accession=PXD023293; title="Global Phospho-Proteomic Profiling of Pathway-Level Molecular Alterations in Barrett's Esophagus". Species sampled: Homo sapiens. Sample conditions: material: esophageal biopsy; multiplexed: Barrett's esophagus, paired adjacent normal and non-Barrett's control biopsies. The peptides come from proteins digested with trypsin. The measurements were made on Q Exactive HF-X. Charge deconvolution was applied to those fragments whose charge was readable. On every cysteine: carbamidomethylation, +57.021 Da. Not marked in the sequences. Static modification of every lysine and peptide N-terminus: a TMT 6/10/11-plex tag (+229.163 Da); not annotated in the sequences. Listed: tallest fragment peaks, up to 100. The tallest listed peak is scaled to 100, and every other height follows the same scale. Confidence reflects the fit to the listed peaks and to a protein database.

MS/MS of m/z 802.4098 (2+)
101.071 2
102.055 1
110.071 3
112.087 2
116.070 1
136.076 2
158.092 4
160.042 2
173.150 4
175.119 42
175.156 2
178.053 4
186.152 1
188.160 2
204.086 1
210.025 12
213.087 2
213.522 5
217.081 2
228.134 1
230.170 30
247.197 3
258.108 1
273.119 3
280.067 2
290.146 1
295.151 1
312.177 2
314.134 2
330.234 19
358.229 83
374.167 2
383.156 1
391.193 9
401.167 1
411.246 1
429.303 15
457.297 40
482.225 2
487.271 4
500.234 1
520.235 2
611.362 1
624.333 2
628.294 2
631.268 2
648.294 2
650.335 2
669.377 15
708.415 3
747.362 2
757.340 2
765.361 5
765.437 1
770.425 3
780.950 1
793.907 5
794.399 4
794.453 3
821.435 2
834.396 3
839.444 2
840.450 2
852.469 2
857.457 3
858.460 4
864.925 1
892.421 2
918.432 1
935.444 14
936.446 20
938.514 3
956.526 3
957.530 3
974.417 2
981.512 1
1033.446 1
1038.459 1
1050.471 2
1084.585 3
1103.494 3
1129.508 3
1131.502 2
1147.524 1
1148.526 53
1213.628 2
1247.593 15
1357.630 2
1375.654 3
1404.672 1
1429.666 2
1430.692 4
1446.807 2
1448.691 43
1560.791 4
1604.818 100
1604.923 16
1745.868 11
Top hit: QVPDTSVQETDR 99%
PTMs: only the fixed ones
Molecular formula: C63[13C]4H111N18[15N]O26
Mass error: -0.1 ppm
Cleavages seen: 11 of 11
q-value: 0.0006
Protein's organism: Homo sapiens
Peak labels: immonium Q at 101.071, immonium E at 102.055, immonium R-NH3 at 112.087, y(1)-NH3+ at 158.092, y(1)+ at 175.119, int. PD at 213.087, int. DT at 217.081, int. VQ at 228.134, tag ion at 230.170, int. QE at 258.108, y(2)-NH3+ at 273.119, y(2)+ at 290.146, int. PDT at 314.134, a(1)+ at 330.234, b(1)+ at 358.229, y(3)-NH3+ at 374.167, y(3)+ at 391.193, int. PDTS at 401.167, a(2)+ at 429.303, b(2)+ at 457.297, int. PDTSV at 500.234, y(4)+ at 520.235, int. PDTSVQ at 628.294, y(5)-NH3+ at 631.268, y(5)+ at 648.294, b(4)+ at 669.377, y(6)+ at 747.362, b(5)+ at 770.425, y(7)+ at 834.396, b(6)-H2O+ at 839.444, b(6)+ at 857.457, y(8)+ at 935.444, b(7)-H2O+ at 938.514, b(7)+ at 956.526, b(7)+ iso1 at 957.530, y(9)-NH3+ at 1033.446, y(9)+ at 1050.471, b(8)+ at 1084.585, y(10)-H2O+ at 1129.508, y(10)+ at 1147.524, b(9)+ at 1213.628